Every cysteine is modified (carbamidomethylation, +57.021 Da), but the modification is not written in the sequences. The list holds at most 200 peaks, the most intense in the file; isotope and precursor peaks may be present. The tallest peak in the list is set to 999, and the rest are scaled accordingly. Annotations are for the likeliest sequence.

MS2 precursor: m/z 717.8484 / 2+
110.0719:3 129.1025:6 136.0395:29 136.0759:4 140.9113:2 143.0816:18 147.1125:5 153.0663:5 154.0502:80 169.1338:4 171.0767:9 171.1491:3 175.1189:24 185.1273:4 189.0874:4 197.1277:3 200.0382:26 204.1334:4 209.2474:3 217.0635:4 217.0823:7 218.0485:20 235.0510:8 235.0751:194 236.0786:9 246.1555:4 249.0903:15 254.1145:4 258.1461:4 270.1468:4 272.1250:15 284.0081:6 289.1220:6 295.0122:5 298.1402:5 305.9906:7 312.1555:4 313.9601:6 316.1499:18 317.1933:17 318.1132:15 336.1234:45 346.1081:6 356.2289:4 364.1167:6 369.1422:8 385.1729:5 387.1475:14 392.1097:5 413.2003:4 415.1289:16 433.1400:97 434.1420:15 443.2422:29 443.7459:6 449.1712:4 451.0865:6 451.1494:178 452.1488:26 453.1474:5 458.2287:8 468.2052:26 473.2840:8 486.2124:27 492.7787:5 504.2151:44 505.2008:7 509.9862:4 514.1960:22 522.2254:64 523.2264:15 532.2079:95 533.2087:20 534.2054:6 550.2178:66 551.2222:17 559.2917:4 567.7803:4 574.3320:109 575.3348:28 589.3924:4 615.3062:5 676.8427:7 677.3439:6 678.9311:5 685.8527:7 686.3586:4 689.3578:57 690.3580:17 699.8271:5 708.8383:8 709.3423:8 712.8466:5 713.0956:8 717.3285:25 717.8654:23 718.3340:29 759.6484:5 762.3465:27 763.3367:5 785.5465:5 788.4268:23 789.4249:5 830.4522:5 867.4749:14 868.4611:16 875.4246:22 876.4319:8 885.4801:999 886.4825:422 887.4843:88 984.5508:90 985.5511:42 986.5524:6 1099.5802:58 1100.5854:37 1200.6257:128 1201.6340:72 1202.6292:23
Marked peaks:
| m/z | ion |
|---|---|
| 143.0816 | AA internal |
| 169.1338 | VP-CO internal |
| 171.0767 | b2-CH4SO |
| 175.1189 | y1 |
| 189.0874 | TD-CO internal |
| 197.1277 | VP internal |
| 217.0635 | b2-H2O |
| 217.0823 | TD internal |
| 235.0751 | b2 |
| 236.0786 | b2 isotope |
| 246.1555 | y2 |
| 249.0903 | M(+15.99)T internal |
| 258.1461 | TGV internal |
| 272.1250 | b3-CH4SO |
| 298.1402 | TDV-H2O internal |
| 312.1555 | DVP internal |
| 316.1499 | TDV internal |
| 317.1933 | y3 |
| 318.1132 | b3-H2O |
| 336.1234 | b3 |
| 346.1081 | M(+15.99)TD-H2O internal |
| 364.1167 | M(+15.99)TD internal |
| 413.2003 | TDVP internal |
| 433.1400 | b4-H2O |
| 434.1420 | b4-H2O isotope |
| 443.2422 | y9++ |
| 443.7459 | y9++ isotope |
| 451.1494 | b4 |
| 452.1488 | b4 isotope |
| 473.2840 | y5 |
| 492.7787 | y10++ |
| 522.2254 | a5 |
| 523.2264 | a5 isotope |
| 532.2079 | b5-H2O |
| 533.2087 | b5-H2O isotope |
| 550.2178 | b5 |
| 551.2222 | b5 isotope |
| 574.3320 | y6 |
| 575.3348 | y6 isotope |
| 685.8527 | precursor-CH4SO++ |
| 686.3586 | precursor-CH4SO++ isotope |
| 689.3578 | y7 |
| 690.3580 | y7 isotope |
| 708.8383 | precursor-H2O++ |
| 709.3423 | precursor-H2O++ isotope |
| 788.4268 | y8 |
| 789.4249 | y8 isotope |
| 867.4749 | y9-H2O |
| 868.4611 | y9-NH3 |
| 885.4801 | y9 |
| 886.4825 | y9 isotope |
| 887.4843 | y9 2nd isotope |
| 984.5508 | y10 |
| 985.5511 | y10 isotope |
| 986.5524 | y10 2nd isotope |
| 1099.5802 | y11 |
| 1100.5854 | y11 isotope |
| 1200.6257 | y12 |
| 1201.6340 | y12 isotope |
| 1202.6292 | y12 2nd isotope |
Peptide call: SM(+15.99)TDVPVDTGVAAR
Estimated probability: 99%
Modifications: oxidation on M2
Formula: C58H99N17O23S
Monoisotopic mass: 1433.6820 Da
Intensity explained: 84%
Bonds covered: 11 of 13
Taxon: Homo sapiens
Precursor neutral mass: 1433.682 Da
Order not shown by the fragments: S1-M2, G10-V11

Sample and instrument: Origin (species): Homo sapiens. These are HCD spectra.